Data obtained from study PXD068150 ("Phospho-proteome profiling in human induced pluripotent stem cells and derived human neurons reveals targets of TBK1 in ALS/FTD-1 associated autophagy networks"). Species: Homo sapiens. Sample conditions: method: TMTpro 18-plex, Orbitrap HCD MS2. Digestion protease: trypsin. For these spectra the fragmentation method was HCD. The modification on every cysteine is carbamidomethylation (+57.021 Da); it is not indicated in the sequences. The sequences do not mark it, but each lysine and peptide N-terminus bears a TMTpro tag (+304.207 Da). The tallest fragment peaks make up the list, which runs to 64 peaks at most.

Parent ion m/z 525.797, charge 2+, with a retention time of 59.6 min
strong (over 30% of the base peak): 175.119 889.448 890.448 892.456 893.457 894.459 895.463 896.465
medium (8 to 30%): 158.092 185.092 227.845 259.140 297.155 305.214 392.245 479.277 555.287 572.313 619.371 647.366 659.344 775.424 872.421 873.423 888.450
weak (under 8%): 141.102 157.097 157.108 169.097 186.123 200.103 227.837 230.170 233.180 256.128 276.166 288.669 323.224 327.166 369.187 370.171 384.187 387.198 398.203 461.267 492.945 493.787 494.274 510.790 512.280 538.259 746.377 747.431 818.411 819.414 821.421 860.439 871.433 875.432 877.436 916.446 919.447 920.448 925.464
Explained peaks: y1-18 = 157.108, y1-17 = 158.092, y1 = 175.119, int(SPA) = 256.128, y2-17 = 259.140, y2 = 276.166, int(PAQ) = 297.155, intact tag = 305.214, int(SPAQ) = 384.187, y3-17 = 387.198, b1 = 392.245, int(PAQT) = 398.203, b2-18 = 461.267, b2 = 479.277, y5-17 = 555.287, y5 = 572.313, a4 = 619.371, b4 = 647.366, y6 = 659.344, a5 = 747.431, b5 = 775.424
Suggested sequence: SSPAQTR, 98%
PTMs: only the fixed ones; Molecular formula: C37[13C]7H76N12[15N]2O15; Calculated mass: 1049.5790 Da; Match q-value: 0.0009